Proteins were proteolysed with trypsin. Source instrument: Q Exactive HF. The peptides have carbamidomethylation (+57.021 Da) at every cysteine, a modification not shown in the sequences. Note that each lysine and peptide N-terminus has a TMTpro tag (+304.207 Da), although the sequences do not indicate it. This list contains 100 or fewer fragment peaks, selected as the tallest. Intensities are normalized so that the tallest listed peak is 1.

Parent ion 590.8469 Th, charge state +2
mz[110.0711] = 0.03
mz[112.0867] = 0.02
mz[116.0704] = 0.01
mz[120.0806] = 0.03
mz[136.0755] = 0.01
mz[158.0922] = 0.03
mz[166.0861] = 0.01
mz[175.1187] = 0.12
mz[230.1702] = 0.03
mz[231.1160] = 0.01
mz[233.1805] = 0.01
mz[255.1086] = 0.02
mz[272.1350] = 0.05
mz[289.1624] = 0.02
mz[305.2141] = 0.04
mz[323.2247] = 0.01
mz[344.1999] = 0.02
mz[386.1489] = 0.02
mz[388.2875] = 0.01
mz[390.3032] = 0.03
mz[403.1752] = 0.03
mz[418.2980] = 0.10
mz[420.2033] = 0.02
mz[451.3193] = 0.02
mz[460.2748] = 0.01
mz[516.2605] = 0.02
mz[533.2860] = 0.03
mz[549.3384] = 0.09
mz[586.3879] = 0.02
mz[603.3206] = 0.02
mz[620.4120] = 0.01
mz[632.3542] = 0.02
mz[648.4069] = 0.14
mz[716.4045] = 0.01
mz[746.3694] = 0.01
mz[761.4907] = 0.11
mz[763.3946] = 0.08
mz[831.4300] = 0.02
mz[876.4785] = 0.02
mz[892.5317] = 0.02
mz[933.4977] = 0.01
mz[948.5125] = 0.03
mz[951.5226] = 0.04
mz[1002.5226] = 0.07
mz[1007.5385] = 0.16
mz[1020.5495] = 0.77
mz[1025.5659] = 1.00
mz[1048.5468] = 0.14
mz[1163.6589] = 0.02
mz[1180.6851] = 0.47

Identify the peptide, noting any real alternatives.
IMVLMNR
Probability: 0.99
Runners-up: none in contention

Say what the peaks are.
112.0867,immonium R-NH3
158.0922,y1-NH3
175.1187,y1
272.1350,y2-NH3
289.1624,y2
305.2141,cleaved tag
344.1999,int MVL
390.3032,a1
403.1752,y3-NH3
418.2980,b1
420.2033,y3
516.2605,y4-NH3
533.2860,y4
549.3384,b2
620.4120,a3
632.3542,y5
648.4069,b3
746.3694,y6-NH3
761.4907,b4
763.3946,y6
892.5317,b5
1180.6851,prec

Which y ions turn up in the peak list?
y1, y2, y3, y4, y5 and y6.

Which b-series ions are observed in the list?
b1, b2, b3, b4 and b5.